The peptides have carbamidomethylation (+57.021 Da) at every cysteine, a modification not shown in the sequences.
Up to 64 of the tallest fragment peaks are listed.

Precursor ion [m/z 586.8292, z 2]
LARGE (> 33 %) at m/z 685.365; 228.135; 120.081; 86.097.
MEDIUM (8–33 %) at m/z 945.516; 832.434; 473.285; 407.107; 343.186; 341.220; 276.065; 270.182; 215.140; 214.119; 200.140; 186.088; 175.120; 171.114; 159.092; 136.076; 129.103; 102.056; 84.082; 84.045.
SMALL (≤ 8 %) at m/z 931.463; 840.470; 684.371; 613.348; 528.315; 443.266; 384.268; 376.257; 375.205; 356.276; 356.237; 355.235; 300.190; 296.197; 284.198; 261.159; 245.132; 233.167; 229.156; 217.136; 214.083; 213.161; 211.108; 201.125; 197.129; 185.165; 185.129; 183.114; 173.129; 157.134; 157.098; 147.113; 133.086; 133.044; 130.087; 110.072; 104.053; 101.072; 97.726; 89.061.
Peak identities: 86.097: imm(L/I), 685.365: y7, 228.135: b2, 120.081: imm(F), 341.220: b3, 473.285: y5, 832.434: y8, 945.516: y9, 200.140: a2, 171.114: internal-GI, 343.186: y7(2+), 175.120: y1, 211.108: b2-17, 233.167: internal-LF-28, 185.129: internal-IA, 157.134: internal-IA-28, 261.159: internal-LF, 375.205: internal-NLF
Likeliest peptide: LNLFPDGGIAR - 98%
PTMs: none; Precursor mass error: +7.6 ppm; Share of listed intensity explained: 60%; Bonds covered: 5 of 10; Taxon: Nematostella vectensis

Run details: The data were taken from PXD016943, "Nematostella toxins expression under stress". The origin of the sample is Nematostella vectensis. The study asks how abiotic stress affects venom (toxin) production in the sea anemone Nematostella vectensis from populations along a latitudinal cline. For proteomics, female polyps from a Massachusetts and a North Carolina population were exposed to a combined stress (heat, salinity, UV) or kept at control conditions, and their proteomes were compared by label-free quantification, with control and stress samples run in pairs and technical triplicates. Sample details: material: whole polyps (3 females pooled); strain: North Carolina population; treatment: control (20 °C, normal conditions). The enzyme used for digestion was trypsin. Spectra were recorded on Q Exactive using HCD fragmentation.